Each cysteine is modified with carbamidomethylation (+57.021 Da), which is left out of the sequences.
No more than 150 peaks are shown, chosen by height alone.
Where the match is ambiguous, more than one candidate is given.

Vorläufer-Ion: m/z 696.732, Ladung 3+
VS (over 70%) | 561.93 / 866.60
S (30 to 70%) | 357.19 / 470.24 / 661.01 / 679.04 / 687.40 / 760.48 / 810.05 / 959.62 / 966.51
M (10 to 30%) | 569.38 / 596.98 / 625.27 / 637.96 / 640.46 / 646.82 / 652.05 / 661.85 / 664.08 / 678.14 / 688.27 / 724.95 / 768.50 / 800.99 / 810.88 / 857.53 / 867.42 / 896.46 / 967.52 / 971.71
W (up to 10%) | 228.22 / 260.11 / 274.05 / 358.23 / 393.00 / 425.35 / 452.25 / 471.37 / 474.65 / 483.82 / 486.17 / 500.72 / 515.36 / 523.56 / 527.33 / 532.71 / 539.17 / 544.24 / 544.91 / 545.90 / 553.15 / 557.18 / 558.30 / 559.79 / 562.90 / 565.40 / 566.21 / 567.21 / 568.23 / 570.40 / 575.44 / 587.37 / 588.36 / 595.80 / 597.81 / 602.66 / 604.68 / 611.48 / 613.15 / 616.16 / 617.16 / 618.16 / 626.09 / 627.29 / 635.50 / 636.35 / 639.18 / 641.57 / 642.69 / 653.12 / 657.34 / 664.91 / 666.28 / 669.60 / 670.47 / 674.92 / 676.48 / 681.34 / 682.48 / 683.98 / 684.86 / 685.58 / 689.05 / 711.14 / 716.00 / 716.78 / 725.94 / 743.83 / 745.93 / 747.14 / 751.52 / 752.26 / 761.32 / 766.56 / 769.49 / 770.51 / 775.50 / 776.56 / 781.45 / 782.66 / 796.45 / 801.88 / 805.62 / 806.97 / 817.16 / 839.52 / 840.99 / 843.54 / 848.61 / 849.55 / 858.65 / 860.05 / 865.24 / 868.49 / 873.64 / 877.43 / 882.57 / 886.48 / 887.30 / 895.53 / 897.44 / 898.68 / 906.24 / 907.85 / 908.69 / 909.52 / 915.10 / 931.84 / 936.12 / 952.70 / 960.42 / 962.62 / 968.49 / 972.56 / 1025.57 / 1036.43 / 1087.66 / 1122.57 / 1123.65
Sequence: AVTVRPSPSAPEGAAGAVLPLK
Reliability: 99%
Lower-ranked matches: none close
Mods: none
Chemical formula: C93H158N26O28
Calculated mass: 2087.1739 Da
Share of listed intensity explained: 60%
Bond coverage: 13 of 21
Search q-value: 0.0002
Protein: Peptidase S59 domain-containing protein (CHLRE_02g086887v5, A0A2K3E0Z7)
Species: Chlamydomonas reinhardtii
What each peak is: 357.19 y3 | 358.23 y3 isotope | 470.24 y4 | 471.37 y4 isotope | 527.33 b5 | 561.93 y12++ | 569.38 y5 | 570.40 y5 isotope | 596.98 b12++ | 625.27 b13++ | 640.46 y6 | 641.57 y6 isotope | 652.05 b14-H2O++ | 661.01 b14++ | 687.40 b15-H2O++ | 724.95 b16++ | 751.52 b17-H2O++ or y8-NH3 | 760.48 b17++ | 768.50 y8 | 769.49 y8 isotope | 800.99 b18-H2O++ | 810.05 b18++ | 839.52 y9 | 857.53 b19-H2O++ | 866.60 b19++ | 895.53 b9 | 896.46 y10 | 897.44 y10 isotope | 959.62 y20++ | 966.51 b10 | 967.52 b10 isotope | 971.71 b21++ | 1025.57 y11 | 1122.57 y12 | 1123.65 y12 isotope

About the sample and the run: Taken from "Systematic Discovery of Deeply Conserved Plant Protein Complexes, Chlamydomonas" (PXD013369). Source species: Chlamydomonas reinhardtii. The sample: run type: fraction series; strain: UTEX 2337 (cell wall-less); material: whole cells; extract: nuclear extract (CelLytic PN kit); method: size exclusion fractionation (BioSep-SEC-s4000), Orbitrap Fusion; fraction: 14. Protein digestion was performed with trypsin. Fragments were measured at unit resolution, so match them within 0.5 m/z.